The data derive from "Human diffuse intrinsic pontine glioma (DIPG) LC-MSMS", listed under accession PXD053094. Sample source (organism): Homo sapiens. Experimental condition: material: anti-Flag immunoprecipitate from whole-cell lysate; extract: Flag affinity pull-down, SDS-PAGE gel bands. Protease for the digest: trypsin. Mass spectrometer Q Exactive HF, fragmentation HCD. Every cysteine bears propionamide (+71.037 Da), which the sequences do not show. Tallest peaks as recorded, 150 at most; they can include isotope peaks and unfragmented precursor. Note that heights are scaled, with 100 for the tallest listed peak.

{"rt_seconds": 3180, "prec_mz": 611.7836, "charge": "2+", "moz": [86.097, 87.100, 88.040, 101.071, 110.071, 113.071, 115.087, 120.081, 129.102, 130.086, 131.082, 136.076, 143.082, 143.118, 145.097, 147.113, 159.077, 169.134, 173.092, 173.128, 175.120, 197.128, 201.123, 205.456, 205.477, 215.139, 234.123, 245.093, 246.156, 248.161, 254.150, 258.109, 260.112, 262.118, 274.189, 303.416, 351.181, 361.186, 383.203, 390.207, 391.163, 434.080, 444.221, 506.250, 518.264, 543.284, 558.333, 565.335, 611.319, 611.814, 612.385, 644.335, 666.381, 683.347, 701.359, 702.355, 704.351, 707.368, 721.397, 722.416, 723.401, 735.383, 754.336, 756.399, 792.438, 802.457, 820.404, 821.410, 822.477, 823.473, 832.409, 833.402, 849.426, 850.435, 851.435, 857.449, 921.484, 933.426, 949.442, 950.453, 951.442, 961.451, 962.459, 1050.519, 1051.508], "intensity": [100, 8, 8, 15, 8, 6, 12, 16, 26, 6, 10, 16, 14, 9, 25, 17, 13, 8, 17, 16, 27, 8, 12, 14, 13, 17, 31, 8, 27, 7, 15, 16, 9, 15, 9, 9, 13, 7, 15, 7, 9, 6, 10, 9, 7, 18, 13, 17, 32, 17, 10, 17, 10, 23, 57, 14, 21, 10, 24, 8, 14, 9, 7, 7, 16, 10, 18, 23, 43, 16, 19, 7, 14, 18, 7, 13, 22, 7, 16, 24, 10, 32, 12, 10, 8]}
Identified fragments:
y7 961.45
a2 234.12
y1 175.12
y5 704.35
y6 832.41
Imm-F 120.08
Imm-Q 101.07
b2 262.12
y7 13C 962.46
b3 391.16
b2-NH3 245.09
y4 518.26
y3 390.21
ID: NFEQWQSQR [confident, 99%]
Mods: none; Calculated mass: 1221.5527 Da; Precursor error: -0.0 ppm; Explained intensity: 16%; Backbone bonds with an ion: 6 of 8; Source protein: NEDD4-like E3 ubiquitin-protein ligase WWP1 (WWP1, Q9H0M0); Measured neutral mass: 1221.553 Da; Residues the ladder does not order: N1-F2, S7-Q8